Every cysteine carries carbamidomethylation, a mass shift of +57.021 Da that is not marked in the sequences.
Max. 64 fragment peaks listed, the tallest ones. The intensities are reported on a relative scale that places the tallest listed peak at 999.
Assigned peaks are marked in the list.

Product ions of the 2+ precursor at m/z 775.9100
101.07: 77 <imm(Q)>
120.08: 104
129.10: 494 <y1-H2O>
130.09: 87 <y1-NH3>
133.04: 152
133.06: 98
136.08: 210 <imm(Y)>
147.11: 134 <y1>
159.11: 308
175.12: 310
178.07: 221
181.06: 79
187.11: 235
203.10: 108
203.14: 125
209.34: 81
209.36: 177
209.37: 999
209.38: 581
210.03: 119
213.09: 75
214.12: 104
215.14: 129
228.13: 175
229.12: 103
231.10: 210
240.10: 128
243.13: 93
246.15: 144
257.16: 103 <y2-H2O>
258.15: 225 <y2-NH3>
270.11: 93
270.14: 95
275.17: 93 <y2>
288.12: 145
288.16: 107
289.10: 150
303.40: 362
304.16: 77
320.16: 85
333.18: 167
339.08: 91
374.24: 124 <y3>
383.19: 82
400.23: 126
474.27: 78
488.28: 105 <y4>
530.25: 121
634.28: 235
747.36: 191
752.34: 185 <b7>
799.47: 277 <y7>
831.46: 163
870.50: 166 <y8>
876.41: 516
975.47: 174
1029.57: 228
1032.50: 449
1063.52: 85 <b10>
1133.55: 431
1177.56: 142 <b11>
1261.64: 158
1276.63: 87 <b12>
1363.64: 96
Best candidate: KMGSNYAPTINVQK [0.90]
PTMs: none | Chemical formula: C67H111N19O21S | Theoretical neutral mass: 1549.7923 Da | Intensity explained: 22% | Cleavages seen: 6 of 13 | Protein: Branched-chain-amino-acid aminotransferase (Bcat, Q9VYD5) | Location: 279-292 | Species: Drosophila melanogaster | Order not shown by the fragments: K1-Y6, P8-I10
Further peaks fit a co-eluting peptide: SVTETGVELSNEER, charge 2, m/z 775.37; its peaks: y1 175.12, b2 187.11, b3 288.16, y2 304.16, y5 634.28, y6 747.36, y7 876.41, y8 975.47, y9 1032.50, y10 1133.55, y12 1363.64

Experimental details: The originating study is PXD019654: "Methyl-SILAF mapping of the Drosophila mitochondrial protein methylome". Biological source: Drosophila melanogaster. Proteins were subjected to digestion with trypsin. The technique used to fragment the peptides was HCD.